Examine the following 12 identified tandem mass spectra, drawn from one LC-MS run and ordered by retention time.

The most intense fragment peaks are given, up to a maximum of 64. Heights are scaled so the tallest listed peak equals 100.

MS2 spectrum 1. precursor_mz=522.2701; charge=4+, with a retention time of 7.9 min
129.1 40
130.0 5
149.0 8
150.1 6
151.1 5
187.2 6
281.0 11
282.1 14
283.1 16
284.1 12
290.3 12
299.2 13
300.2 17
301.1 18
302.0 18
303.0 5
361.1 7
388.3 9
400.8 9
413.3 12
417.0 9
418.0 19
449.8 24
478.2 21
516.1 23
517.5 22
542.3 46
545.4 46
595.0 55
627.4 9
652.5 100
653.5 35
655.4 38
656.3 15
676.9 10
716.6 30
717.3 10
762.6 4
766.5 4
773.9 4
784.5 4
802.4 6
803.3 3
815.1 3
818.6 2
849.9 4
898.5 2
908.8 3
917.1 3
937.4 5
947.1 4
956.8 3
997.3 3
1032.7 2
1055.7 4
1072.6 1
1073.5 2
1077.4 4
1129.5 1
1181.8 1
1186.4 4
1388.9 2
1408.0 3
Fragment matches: y(4) at 388.3, y(7) +DQM at 762.6, y(10)++ +GNR at 545.4, y(11)++ +V at 595.0, y(12)++ +D at 652.5, y(13)++ +K at 716.6, y(13)+++ at 478.2, b(3) +RQQ at 413.3, b(4) +E at 542.3, b(5) +L at 655.4, b(7) +KD at 898.5, b(7)++ at 449.8, b(13)++ at 784.5, b(14)++ +M at 849.9, y(3)-H2O at 299.2, y(3)-NH3 at 300.2, b(6)-NH3 at 766.5, a(1) at 129.1, a(5) at 627.4, b(5) 13C at 656.3
Likeliest peptide: RQQELKDVGNRDQMAAAR (prob. 0.99)
Mods: none
Precursor error: +0.7 ppm
Backbone bonds with an ion: 9 of 17
Species: Mus musculus
Neutral mass: 2085.051 Da

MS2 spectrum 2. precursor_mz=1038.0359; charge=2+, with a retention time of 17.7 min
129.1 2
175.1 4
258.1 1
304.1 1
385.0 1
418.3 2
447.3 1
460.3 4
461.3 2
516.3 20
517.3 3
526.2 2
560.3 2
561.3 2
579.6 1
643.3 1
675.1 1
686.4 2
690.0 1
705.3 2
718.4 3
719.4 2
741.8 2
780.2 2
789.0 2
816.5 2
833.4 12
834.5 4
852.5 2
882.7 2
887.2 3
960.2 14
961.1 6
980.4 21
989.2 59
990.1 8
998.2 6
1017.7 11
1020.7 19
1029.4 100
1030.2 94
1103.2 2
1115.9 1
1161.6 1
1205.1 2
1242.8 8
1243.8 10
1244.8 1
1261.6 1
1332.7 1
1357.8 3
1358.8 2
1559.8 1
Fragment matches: y(1) +R at 175.1, y(4) +LNN at 516.3, y(11) at 1242.8, y(12) +D at 1357.8, b(3) +FRR at 460.3, b(5) +EE at 718.4, b(6) +D at 833.4, b(9) +AEK at 1161.6, b(13) at 1559.8, b(6)-NH3 at 816.5, precursor-H2O++ at 1029.4, y(4) 13C at 517.3, b(5) 13C at 719.4, b(6) 13C at 834.5, y(12) 13C at 1358.8
Likeliest peptide: FRREEDAEKAVIDLNNR (prob. 0.99)
Mods: none
Precursor error: +0.8 ppm
Backbone bonds with an ion: 6 of 16
Species: Mus musculus
Neutral mass: 2074.057 Da

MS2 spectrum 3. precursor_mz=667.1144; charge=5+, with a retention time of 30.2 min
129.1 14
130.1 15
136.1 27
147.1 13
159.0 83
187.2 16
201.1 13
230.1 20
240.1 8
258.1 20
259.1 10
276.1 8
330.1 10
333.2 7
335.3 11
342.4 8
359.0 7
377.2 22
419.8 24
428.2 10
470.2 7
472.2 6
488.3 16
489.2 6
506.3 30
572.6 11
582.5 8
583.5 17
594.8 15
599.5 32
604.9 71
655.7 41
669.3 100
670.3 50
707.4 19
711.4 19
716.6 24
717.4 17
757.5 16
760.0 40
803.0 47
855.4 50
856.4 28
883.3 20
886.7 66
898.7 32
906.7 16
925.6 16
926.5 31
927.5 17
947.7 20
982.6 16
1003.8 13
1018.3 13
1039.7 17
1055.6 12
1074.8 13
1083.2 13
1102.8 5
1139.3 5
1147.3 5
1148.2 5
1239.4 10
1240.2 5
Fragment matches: y(1) +K at 147.1, y(2) +E at 276.1, y(3) +T at 377.2, y(4) +E at 506.3, y(5) +Y at 669.3, y(5)++ at 335.3, y(6) +W at 855.4, y(6)++ at 428.2, y(7) +A at 926.5, y(8) +E at 1055.6, y(23)+++ at 898.7, b(16)++ at 883.3, b(18)++ +QI at 1003.8, b(20)++ +AA at 1074.8, b(21)++ +E at 1139.3, b(21)+++ at 760.0, b(22)+++ +E at 803.0, b(23)++ +A at 1239.4, y(1)-H2O at 129.1, y(1)-NH3 at 130.1, y(2)-H2O at 258.1, y(4)-H2O at 488.3, imm Y at 136.1, y(5) 13C at 670.3, y(6) 13C at 856.4, y(7) 13C at 927.5
Likeliest peptide: TGEGHRREPADAKTEEQIAAEEAWYETEK (prob. 0.90)
Mods: none
Precursor error: -1.0 ppm
Backbone bonds with an ion: 12 of 28
Species: Mus musculus
Neutral mass: 3330.536 Da

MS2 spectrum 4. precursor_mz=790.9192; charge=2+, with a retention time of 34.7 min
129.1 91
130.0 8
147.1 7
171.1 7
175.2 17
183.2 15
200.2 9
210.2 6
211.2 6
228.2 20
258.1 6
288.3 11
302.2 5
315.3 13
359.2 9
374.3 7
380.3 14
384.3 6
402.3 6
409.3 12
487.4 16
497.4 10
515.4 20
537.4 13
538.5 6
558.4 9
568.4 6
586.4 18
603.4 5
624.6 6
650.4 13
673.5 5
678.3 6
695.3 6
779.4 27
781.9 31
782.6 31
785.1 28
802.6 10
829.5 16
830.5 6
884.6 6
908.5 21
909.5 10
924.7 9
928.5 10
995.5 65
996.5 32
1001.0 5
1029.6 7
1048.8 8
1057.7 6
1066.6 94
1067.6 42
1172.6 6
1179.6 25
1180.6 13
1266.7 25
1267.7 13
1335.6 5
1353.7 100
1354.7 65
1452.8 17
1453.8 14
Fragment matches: y(1) +R at 175.2, y(3) +SF at 409.3, y(4) +Q at 537.4, y(5) +L at 650.4, y(6) +E at 779.4, y(7) +E at 908.5, y(8) +S at 995.5, y(9) +A at 1066.6, y(10) +L at 1179.6, y(11) +S at 1266.7, y(12) +S at 1353.7, y(13) +V at 1452.8, b(2) +KV at 228.2, b(3) +S at 315.3, b(4) +S at 402.3, b(5) +L at 515.4, b(6) +A at 586.4, b(7) +S at 673.5, b(8) +E at 802.6, b(11) +ELQ at 1172.6, y(12)-H2O at 1335.6, b(2)-H2O at 210.2, b(2)-NH3 at 211.2, b(4)-H2O at 384.3, b(5)-H2O at 497.4, b(6)-H2O at 568.4, a(2) at 200.2, a(4) at 374.3, a(5) at 487.4, a(6) at 558.4, precursor-H2O++ at 781.9, y(4) 13C at 538.5, y(7) 13C at 909.5, y(8) 13C at 996.5, y(9) 13C at 1067.6, y(10) 13C at 1180.6, y(11) 13C at 1267.7, y(12) 13C at 1354.7, y(13) 13C at 1453.8
Likeliest peptide: KVSSLASEELQSFR (prob. 0.99)
Mods: none
Precursor error: +2.1 ppm
Backbone bonds with an ion: 12 of 13
Species: Mus musculus
Neutral mass: 1579.824 Da

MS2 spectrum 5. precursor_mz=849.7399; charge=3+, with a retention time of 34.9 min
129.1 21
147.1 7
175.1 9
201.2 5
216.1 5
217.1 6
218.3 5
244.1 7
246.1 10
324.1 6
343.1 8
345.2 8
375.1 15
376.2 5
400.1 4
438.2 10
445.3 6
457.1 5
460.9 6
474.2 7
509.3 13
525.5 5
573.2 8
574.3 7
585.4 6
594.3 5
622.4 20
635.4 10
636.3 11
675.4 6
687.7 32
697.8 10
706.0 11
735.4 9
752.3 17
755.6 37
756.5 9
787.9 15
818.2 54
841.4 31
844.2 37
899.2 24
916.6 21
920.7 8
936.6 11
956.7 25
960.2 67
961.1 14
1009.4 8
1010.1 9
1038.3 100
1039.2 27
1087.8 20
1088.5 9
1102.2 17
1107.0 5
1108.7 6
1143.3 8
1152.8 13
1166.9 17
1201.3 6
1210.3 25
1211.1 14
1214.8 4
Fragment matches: y(1) +R at 175.1, y(7) at 920.7, y(7)++ at 460.9, y(8)++ +E at 525.5, y(11)++ +PTY at 706.0, y(12)++ +V at 755.6, y(15)++ +TAD at 899.2, y(16)++ +D at 956.7, y(18)++ +QY at 1102.2, y(19)++ +E at 1166.9, y(20)++ +S at 1210.3, b(2) +KS at 216.1, b(3) +E at 345.2, b(5) +QY at 636.3, y(4)-H2O at 573.2, y(5)-NH3 at 675.4, y(20)-H2O++ at 1201.3, a(4) at 445.3, y(17)++ or b(9) at 1038.3, precursor-H2O+++ at 844.2
Likeliest peptide: KSEQYDTADVPTYEEVTPYRR (prob. 0.99)
Mods: none
Precursor error: +2.1 ppm
Backbone bonds with an ion: 10 of 20
Species: Mus musculus
Neutral mass: 2546.198 Da

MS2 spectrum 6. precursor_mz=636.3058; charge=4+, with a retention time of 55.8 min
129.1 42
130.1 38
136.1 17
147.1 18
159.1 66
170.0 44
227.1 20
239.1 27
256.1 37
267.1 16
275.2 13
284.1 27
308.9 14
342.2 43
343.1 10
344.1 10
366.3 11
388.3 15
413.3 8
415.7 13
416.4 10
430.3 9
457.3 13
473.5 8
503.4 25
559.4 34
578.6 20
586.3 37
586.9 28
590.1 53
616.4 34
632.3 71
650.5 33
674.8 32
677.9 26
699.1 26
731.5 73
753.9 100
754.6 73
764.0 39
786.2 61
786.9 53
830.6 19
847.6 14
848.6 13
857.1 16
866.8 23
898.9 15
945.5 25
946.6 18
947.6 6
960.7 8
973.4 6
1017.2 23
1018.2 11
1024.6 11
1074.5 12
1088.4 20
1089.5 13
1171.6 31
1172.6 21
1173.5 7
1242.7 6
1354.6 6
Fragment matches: y(1) +K at 147.1, y(2) +K at 275.2, y(3) +L at 388.3, y(4) +D at 503.4, y(5) +L at 616.4, y(5)++ at 308.9, y(6) +D at 731.5, y(6)++ at 366.3, y(7) +V at 830.6, y(8) +D at 945.5, y(8)++ at 473.5, y(9) +E at 1074.5, y(10) +P at 1171.6, y(11) +A at 1242.7, y(18)++ at 1017.2, y(20)+++ +PE at 753.9, y(21)+++ +P at 786.2, b(2) +WP at 284.1, b(11)++ at 650.5, b(15)++ at 857.1, y(1)-H2O at 129.1, a(2) at 256.1, b(10)++ or y(10)++ at 586.3, imm W at 159.1, y(8) 13C at 946.6, y(10) 13C at 1172.6
Likeliest peptide: WPPEDDVCKTEAPEDVDLDLKK (prob. 0.99)
Mods: none
Precursor error: -0.2 ppm
Backbone bonds with an ion: 14 of 21
Species: Mus musculus
Neutral mass: 2541.194 Da

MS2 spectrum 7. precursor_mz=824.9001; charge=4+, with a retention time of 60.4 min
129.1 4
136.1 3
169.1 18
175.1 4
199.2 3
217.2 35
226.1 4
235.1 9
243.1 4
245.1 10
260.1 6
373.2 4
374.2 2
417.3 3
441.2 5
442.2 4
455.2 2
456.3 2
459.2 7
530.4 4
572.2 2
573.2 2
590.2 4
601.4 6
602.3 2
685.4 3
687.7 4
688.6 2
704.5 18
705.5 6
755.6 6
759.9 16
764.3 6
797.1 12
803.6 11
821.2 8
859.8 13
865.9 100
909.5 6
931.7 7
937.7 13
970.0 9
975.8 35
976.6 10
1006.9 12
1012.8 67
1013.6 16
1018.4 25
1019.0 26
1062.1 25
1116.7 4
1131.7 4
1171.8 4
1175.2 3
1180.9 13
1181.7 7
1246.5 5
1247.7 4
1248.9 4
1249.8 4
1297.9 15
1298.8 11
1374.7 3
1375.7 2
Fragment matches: y(1) +R at 175.1, y(3) +IE at 417.3, y(4) +I at 530.4, y(5) +A at 601.4, y(6) +C at 704.5, y(7) +V at 803.6, y(8) +Q at 931.7, y(10) +EA at 1131.7, y(11) +D at 1246.5, y(12) +K at 1374.7, y(20)++ at 1180.9, y(22)++ +PH at 1297.9, y(22)+++ at 865.9, y(25)+++ +NTD at 975.8, y(26)+++ +Q at 1018.4, y(27)+++ +M at 1062.1, b(2) +IM at 245.1, b(3) +Q at 373.2, b(6)-H2O at 685.4, b(19)-H2O+++ at 759.9, a(2) at 217.2, a(8) at 909.5, y(24)+++ or b(8) at 937.7, imm Y at 136.1, y(5) 13C at 602.3, y(6) 13C at 705.5, y(12) 13C at 1375.7
Likeliest peptide: IMQNTDPHSQEYVEHLKDEAQVCAIIER (prob. 0.99)
Mods: none
Precursor error: +3.4 ppm
Backbone bonds with an ion: 15 of 27
Species: Mus musculus
Neutral mass: 3295.571 Da

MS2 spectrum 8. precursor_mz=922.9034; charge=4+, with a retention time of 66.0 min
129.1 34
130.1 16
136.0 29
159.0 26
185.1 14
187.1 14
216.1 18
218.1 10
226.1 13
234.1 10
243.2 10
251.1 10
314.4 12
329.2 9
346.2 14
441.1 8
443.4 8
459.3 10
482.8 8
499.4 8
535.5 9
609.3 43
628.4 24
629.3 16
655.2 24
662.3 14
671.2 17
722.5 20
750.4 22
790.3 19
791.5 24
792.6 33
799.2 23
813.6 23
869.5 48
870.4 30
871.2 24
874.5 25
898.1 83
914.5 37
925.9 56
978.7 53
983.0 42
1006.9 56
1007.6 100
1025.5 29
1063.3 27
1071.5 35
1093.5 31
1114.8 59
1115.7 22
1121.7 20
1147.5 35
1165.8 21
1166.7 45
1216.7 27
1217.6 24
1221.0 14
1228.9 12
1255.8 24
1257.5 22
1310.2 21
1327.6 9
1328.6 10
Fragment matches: y(2) +AK at 218.1, y(3) +Q at 346.2, y(4) +I at 459.3, y(6) +QY at 750.4, y(16)++ at 978.7, y(17)++ +G at 1006.9, y(19)++ +SQ at 1114.8, y(21)++ +TC at 1216.7, b(2) +SK at 216.1, b(5) +DYD at 609.3, b(7) +PY at 869.5, b(9) +SD at 1071.5, b(11) +GE at 1257.5, b(22)++ at 1221.0, y(1)-H2O at 129.1, y(3)-NH3 at 329.2, imm Y at 136.0, b(7) 13C at 870.4
Likeliest peptide: SKDYDPYSDGETCSQGSEDNFDKELQQYIQAK (prob. 0.90)
Mods: none
Precursor error: +1.4 ppm
Backbone bonds with an ion: 13 of 31
Species: Mus musculus
Neutral mass: 3687.584 Da

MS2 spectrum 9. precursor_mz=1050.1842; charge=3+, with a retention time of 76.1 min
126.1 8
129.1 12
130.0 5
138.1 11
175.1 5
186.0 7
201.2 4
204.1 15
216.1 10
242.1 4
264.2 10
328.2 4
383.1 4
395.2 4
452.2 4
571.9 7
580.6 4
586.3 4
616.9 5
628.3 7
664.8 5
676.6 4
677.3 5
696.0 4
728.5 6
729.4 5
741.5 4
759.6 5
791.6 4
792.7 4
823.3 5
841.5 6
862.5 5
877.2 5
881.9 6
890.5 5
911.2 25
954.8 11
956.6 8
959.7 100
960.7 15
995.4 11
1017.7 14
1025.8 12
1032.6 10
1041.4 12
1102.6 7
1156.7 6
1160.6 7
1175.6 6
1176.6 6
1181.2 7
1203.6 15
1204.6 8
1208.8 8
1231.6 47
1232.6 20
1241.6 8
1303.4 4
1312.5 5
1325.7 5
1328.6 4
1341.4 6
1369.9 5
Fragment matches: y(1) +R at 175.1, y(3) +GY at 395.2, y(6) +GYI at 728.5, y(7) +I at 841.5, y(8) +D at 956.6, y(11) +GLD at 1241.6, y(12) +Q at 1369.9, y(17)++ at 911.2, y(18)++ +P at 959.7, y(19)++ +A at 995.4, b(10) at 1032.6, b(11) +Q at 1160.6, b(12) +A at 1231.6, b(13) +P at 1328.6, b(18)++ at 890.5, b(19)++ +Q at 954.8, b(3)-H2O at 242.1, a(12) at 1203.6, b(12) 13C at 1232.6
Likeliest peptide: TSACPSRDLTQAPPPSGLQGLDDIGYIGYR (prob. 0.90)
Mods: none
Precursor error: +0.4 ppm
Backbone bonds with an ion: 11 of 29
Species: Mus musculus
Neutral mass: 3147.531 Da

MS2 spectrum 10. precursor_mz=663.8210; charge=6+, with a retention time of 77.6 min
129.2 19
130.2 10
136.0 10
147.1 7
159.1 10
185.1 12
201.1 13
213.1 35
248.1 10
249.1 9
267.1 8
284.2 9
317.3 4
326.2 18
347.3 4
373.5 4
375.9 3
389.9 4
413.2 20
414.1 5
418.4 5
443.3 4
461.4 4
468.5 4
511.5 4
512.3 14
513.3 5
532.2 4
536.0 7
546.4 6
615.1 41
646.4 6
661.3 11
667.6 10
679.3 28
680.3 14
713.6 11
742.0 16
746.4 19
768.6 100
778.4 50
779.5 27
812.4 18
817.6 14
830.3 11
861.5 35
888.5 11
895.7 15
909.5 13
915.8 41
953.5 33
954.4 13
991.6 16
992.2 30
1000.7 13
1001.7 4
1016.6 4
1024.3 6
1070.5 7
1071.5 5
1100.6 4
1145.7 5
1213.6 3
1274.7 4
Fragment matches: y(1) +K at 147.1, y(2) +T at 248.1, y(3) +V at 347.3, y(4) +A at 418.4, y(5) +K at 546.4, y(7) +AE at 746.4, y(8) +A at 817.6, y(9) +A at 888.5, y(10) +Q at 1016.6, y(11) +E at 1145.7, y(12) +E at 1274.7, y(18)++ at 1000.7, y(18)+++ at 667.6, y(21)+++ +YRD at 812.4, y(22)+++ +F at 861.5, y(23)+++ +Y at 915.8, y(24)+++ +L at 953.5, b(2) +EH at 267.1, b(5) +PWE at 679.3, b(6) +V at 778.4, b(6)++ at 389.9, b(7) +M at 909.5, y(1)-H2O at 129.2, b(4)-H2O at 532.2, y(18)-H2O++ or y(25)+++ at 991.6, imm Y at 136.0, imm W at 159.1, b(5) 13C at 680.3, b(6) 13C at 779.5
Likeliest peptide: EHPWEVMPDLYFYRDPEEIEKEEQAAAEKAVTK (prob. 0.99)
Mods: none
Precursor error: -0.1 ppm
Backbone bonds with an ion: 20 of 32
Species: Mus musculus
Neutral mass: 3976.882 Da

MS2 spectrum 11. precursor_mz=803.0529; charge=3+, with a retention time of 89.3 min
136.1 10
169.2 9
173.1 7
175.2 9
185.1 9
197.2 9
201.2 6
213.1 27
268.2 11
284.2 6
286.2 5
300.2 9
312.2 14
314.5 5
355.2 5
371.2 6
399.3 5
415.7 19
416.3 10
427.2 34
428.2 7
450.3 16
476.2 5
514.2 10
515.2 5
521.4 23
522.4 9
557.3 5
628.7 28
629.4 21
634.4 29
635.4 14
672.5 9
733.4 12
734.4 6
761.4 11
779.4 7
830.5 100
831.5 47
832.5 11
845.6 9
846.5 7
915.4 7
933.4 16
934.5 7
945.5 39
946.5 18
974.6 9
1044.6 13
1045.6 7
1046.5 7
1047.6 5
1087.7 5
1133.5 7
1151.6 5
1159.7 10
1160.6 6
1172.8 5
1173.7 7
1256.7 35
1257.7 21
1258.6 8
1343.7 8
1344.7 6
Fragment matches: y(1) +R at 175.2, y(3) +FQ at 450.3, y(4) +A at 521.4, y(5) +L at 634.4, y(7) +PV at 830.5, y(7)++ at 415.7, y(8) +D at 945.5, y(9) +V at 1044.6, y(10) +D at 1159.7, y(11) +P at 1256.7, y(12) +S at 1343.7, y(12)++ at 672.5, b(2) +AT at 173.1, b(8) at 761.4, b(10)++ +CS at 476.2, b(12) +LS at 1151.6, b(3)-H2O at 268.2, b(4)-H2O at 355.2, b(6)-H2O at 557.3, b(10)-H2O at 933.4, b(12)-H2O at 1133.5, y(6) or a(8) at 733.4, y(4) 13C at 522.4, y(5) 13C at 635.4, y(7) 13C at 831.5, b(10)-H2O 13C at 934.5, y(8) 13C at 946.5, y(9) 13C at 1045.6, y(10) 13C at 1160.6, y(11) 13C at 1257.7, y(12) 13C at 1344.7
Likeliest peptide: ATISDSADCSLSPDVDPVLAFQR (prob. 0.99)
Mods: none
Precursor error: -0.2 ppm
Backbone bonds with an ion: 13 of 22
Species: Mus musculus
Neutral mass: 2406.137 Da

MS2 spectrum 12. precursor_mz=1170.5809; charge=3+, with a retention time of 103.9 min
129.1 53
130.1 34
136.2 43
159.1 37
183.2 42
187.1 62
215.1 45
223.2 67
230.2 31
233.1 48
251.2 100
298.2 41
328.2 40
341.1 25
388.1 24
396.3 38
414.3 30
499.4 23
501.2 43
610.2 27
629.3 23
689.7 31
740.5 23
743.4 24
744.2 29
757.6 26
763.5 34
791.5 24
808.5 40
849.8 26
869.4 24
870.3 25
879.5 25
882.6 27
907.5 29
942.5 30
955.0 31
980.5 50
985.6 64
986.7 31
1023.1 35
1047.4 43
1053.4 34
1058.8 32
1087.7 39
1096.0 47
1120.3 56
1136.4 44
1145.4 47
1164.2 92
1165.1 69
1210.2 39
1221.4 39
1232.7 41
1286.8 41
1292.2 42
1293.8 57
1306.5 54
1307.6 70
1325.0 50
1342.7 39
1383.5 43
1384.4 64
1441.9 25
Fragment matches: y(5) at 501.2, y(8) +AAT at 744.2, y(16)++ at 882.6, y(26)++ at 1384.4, y(27)++ +D at 1441.9, b(3) +HLY at 414.3, b(6) +TLD at 743.4, b(19)++ at 1023.1, y(10)-H2O at 942.5, b(5)-H2O at 610.2, b(15)-H2O++ at 791.5, a(2) at 223.2, b(2) or y(5)++ at 251.2, b(24)++ or b(13) at 1383.5, imm Y at 136.2, imm W at 159.1
Likeliest peptide: HLYTLDGGDIINALCFSPNRYWLCAATGPSIK (prob. 0.90)
Mods: none
Precursor error: -1.8 ppm
Backbone bonds with an ion: 7 of 31
Species: Mus musculus
Neutral mass: 3508.721 Da

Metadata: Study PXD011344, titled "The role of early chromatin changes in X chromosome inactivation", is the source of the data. Sample: Mus musculus. Nuclear extracts, anti-FLAG M2 magnetic bead IP, on-bead trypsin/LysC digestion, C18 StageTip desalting; nano-LC on 50 cm C18 column, 100 min gradient, Orbitrap Fusion with HCD fragmentation and ion trap MS2; label-free quantification. Protein cleavage by trypsin. Recorded with HCD fragmentation (instrument: Orbitrap Fusion). Expect fragment mass errors of up to 0.5 m/z.